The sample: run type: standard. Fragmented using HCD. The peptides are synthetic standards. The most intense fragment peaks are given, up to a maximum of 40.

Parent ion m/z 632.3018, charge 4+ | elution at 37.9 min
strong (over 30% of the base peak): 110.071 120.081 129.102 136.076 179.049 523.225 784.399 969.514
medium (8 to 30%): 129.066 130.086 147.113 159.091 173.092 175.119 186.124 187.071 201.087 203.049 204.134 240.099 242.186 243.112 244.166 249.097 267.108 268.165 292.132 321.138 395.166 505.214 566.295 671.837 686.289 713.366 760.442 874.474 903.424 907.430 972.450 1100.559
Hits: {"EHQQYQQELNQMGKAFYVER": "secure"}
Mods: none
Monoisotopic mass: 2525.1758 Da
Mass error: +0.9 ppm
Intensity explained: 58%
Cleavages seen: 11 of 19
Observed mass: 2525.178 Da
Order not fixed by the main ion series: E1-H2, Q6-L9, N10-Q11, G13-K14, Y17-E19
Peak assignments:
136.076 → Imm-Y
784.399 → y6
969.514 → y8
523.225 → b4
110.071 → Imm-H
120.081 → Imm-F
175.119 → y1
566.295 → y4
267.108 → b2
505.214 → b4-H2O
395.166 → b3
713.366 → y5
1100.559 → y9
972.450 → b16-NH3²⁺
686.289 → b5
292.132 → internal QY
249.097 → b2-H2O
907.430 → b15²⁺
671.837 → y11²⁺
186.124 → internal GK